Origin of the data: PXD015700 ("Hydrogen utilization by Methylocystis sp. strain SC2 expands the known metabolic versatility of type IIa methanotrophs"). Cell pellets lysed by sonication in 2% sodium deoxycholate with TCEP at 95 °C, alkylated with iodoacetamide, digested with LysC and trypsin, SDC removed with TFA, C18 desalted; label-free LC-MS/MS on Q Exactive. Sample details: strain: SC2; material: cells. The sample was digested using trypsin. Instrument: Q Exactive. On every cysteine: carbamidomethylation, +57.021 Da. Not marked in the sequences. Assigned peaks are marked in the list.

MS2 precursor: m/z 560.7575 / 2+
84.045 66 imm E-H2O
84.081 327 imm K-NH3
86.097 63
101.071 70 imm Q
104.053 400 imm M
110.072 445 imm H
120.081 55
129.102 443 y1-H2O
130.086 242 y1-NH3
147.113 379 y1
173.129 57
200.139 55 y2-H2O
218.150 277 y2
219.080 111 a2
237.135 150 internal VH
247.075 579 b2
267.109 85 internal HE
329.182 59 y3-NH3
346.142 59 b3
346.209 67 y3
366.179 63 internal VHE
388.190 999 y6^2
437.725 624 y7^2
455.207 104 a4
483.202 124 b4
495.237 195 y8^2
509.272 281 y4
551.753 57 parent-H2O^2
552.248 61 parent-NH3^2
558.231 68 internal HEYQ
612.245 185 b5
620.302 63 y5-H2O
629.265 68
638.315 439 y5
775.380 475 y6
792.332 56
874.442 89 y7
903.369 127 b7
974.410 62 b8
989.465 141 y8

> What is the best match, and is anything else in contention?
{"MDVHEYQAK": "99%"}

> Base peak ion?
m/z 388.190 is due to y6^2, that is, the last 6 residues (HEYQAK), charge 2+.

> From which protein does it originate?
Succinate--CoA ligase [ADP-forming] subunit beta (sucC_2, A0A9W6GXD5, Methylocystis echinoides), residues 1 to 9 (not unique: other genes encoding it, 1).

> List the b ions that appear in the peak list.
b2, b3, b4, b5, b7 and b8.